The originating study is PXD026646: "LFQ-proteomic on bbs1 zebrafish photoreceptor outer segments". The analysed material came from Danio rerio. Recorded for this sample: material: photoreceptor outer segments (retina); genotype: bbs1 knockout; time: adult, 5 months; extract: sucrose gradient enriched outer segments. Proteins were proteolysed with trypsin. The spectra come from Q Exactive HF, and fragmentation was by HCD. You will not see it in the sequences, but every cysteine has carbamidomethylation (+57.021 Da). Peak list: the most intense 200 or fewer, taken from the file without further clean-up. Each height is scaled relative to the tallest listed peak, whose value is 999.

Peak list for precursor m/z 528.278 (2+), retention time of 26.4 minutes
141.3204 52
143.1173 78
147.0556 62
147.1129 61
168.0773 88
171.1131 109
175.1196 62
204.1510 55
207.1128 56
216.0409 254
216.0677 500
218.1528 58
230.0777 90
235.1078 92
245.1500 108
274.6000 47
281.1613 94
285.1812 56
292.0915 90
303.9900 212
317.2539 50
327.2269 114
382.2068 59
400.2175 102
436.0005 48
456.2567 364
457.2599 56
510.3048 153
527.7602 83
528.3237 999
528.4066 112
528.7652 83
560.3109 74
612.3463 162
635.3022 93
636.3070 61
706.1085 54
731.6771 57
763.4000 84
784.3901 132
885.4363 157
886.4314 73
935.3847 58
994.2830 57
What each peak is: 143.1173 = a2; 171.1131 = b2; 175.1196 = y1; 230.0777 = int GDG; 456.2567 = y4; 457.2599 = y4 isotope; 612.3463 = y6; 784.3901 = b9; 885.4363 = y9
Candidate: VATGDGVPSPR
Estimated confidence: very strong, 99%
Other contenders: -
Calculated monoisotopic mass: 1054.5407 Da
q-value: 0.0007
Protein: Mannosyl-oligosaccharide glucosidase isoform X1 (mogs, A0AC58JCS0)
Location: 8-18
Observed mass: 1054.541 Da
Stretches of unproven order: V1-A2, T3-D5, G6-V7, P8-S9